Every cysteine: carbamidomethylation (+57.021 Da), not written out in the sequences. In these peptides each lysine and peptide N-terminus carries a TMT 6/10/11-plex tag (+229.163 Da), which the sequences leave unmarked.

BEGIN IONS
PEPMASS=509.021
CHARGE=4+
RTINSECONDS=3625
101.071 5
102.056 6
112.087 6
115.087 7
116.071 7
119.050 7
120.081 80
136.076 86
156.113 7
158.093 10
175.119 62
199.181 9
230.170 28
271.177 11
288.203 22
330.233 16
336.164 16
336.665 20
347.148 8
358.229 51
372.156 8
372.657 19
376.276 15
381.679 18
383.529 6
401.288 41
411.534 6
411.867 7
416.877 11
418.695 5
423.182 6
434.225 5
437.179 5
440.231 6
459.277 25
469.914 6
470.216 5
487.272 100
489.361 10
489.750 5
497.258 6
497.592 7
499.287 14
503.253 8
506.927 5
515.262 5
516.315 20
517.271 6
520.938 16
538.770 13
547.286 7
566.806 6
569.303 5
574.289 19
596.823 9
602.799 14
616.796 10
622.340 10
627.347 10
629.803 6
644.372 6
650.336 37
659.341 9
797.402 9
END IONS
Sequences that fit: no reliable match

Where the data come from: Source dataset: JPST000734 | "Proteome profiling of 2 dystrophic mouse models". The analysed material came from Mus musculus. Sample conditions: strain: C57BL/6 background; material: tibialis anterior muscle; health: mixed: healthy and Duchenne muscular dystrophy models; time: 80 weeks of age; multiplexed genotypes: wild type, mdx, mdx52 (3 mice each); fraction: IEF fraction 45. Cleavage enzyme: trypsin. Instrument and fragmentation method: Q Exactive, HCD.